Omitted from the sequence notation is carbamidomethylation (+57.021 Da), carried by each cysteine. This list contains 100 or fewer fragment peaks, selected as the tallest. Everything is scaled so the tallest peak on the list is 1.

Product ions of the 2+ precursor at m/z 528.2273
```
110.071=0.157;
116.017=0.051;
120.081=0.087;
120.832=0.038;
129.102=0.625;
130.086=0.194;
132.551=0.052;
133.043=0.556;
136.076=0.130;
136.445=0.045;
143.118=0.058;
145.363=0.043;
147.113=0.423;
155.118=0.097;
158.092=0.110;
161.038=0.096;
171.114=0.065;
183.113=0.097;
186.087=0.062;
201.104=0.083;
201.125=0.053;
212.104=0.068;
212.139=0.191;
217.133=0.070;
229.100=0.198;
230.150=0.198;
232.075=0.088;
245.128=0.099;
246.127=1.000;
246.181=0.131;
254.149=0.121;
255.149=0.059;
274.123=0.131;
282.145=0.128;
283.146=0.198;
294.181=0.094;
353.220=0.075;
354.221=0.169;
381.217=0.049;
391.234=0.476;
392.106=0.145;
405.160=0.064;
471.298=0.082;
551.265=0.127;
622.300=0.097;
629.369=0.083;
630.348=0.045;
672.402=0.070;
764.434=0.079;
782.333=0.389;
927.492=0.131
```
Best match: CLCACPFK
Assignment confidence: 99%
Formula: C44H70N12O12S3; Calculated monoisotopic mass: 1054.4398 Da; Intensity explained: 58%; Bonds covered: 6 of 7; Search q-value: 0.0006; Observed mass: 1054.440 Da
Peak annotations:
246.127 → a2
129.102 → y1-H2O
133.043 → a1
391.234 → y3
147.113 → y1
782.333 → y6
130.086 → y1-NH3
392.106 → int. CAC
274.123 → b2
551.265 → y4
245.128 → int. PF
622.300 → y5
294.181 → y2
232.075 → int. CA
120.081 → imm F
217.133 → int. PF-CO
405.160 → int. CPF

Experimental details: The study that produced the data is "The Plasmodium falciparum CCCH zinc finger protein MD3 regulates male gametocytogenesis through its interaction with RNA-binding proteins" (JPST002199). The sample: organism: Plasmodium falciparum. Digested with trypsin. The data were collected using HCD fragmentation.